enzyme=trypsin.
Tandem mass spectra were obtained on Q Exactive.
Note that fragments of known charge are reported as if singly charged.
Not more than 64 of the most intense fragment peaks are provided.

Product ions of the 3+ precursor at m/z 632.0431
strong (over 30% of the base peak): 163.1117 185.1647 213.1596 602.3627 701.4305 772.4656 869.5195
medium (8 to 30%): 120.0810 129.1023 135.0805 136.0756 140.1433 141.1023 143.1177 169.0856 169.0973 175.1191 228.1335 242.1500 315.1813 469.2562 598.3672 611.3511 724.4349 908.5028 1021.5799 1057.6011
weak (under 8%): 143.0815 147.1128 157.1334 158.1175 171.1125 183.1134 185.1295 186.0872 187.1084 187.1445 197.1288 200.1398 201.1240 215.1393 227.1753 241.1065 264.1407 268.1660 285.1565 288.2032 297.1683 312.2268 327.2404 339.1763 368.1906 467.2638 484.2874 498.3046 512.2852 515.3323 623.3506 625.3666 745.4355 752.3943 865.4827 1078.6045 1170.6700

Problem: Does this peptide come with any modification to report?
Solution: No, there is none to report.

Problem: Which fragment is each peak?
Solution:
141.1023 internal-PA-CO
143.1177 internal-GI-CO
169.0973 internal-PA
171.1125 internal-GI
175.1191 y1
183.1134 internal-LS-H2O
185.1647 a2
186.0872 internal-GQ
187.1084 internal-VS
200.1398 internal-NL-CO
201.1240 internal-LS
213.1596 b2
227.1753 internal-IL
228.1335 internal-NL
268.1660 internal-PAV
285.1565 internal-VGQ
288.2032 y2
312.2268 b3
498.3046 y4-NH3
515.3323 y4
602.3627 y5
611.3511 b7
701.4305 y6
724.4349 b8
772.4656 y7
869.5195 y8
1057.6011 y10

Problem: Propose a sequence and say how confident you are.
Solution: VLVGQGGILSTPAVSNLIR
Assignment confidence: 99%

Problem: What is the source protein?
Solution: phosphoglucomutase (alpha-D-glucose-1,6-bisphosphate-dependent) (Synpcc7942_0156, Q31RY1), residues 82 to 100.

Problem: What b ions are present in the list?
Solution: b2, b3, b7 and b8.